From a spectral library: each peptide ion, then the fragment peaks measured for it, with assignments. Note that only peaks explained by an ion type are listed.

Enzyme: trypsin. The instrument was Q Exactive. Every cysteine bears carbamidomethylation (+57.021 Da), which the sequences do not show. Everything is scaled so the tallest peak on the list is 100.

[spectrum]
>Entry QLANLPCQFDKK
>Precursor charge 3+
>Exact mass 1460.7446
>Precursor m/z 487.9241
m/e,rel. int. [%],ion
101.070,16,a1
120.082,26,immonium F
129.103,97,y1-H2O
130.087,26,y1-NH3
133.044,9,immonium C(cam)
147.113,34,y1
224.140,16,b2-H2O
225.124,11,b2-NH3
275.209,36,y2
295.176,9,b3-H2O
299.172,9,internal LAN
386.150,18,internal PCQ
390.237,12,y3
409.220,65,b4-H2O
522.305,26,b5-H2O
537.307,14,y4
648.242,23,internal PCQFD
648.342,13,y5-NH3
665.363,8,y5
776.342,10,internal PCQFDK
825.390,29,y6
922.447,100,y7
How sure: confident, 99%

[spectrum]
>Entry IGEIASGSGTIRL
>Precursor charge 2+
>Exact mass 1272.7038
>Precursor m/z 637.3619
m/e,rel. int. [%],ion
102.056,18,immonium E
141.066,2,internal AS-H2O
143.118,6,a2
157.134,6,internal IA-CO
159.077,4,internal AS
171.113,42,b2
185.129,7,internal IA
187.072,16,internal GE
187.144,2,internal TI-CO
197.129,7,internal TI-H2O
215.140,11,internal TI
243.134,6,internal EI
271.177,5,y2-NH3
272.160,12,a3
282.146,2,b3-H2O
288.204,5,y2
300.156,61,b3
371.194,10,internal GEIA
385.245,4,a4
401.290,2,y3
413.238,2,b4
502.335,1,y4
559.359,5,y5
646.387,7,y6
686.392,1,y7-NH3
703.412,33,y7
790.447,75,y8
843.471,9,y9-H2O
861.481,100,y9
974.565,28,y10
1103.599,3,y11
1142.611,1,b12
1160.631,27,y12
How sure: confident, 99%

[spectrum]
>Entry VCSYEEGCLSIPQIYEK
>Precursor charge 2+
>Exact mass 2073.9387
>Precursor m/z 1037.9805
m/e,rel. int. [%],ion
129.103,15,y1-H2O
130.086,6,y1-NH3
133.043,5,immonium C(cam)
136.077,22,immonium Y
147.113,13,y1
223.108,10,internal SY-CO
226.119,55,internal PQ
232.111,4,a2
248.070,6,internal CS
251.103,5,internal SY
258.145,9,y2-H2O
260.107,19,b2
265.121,3,internal YE-CO
277.155,4,internal IY
293.112,8,internal YE
339.202,25,internal IPQ
347.138,14,b3
393.124,5,internal CSY-H2O
411.133,5,internal CSY
439.221,20,y3
502.270,7,internal PQIY
540.180,5,internal CSYE
552.300,16,y4
777.417,100,y6
890.490,6,y7
977.535,5,y8
How sure: confident, 99%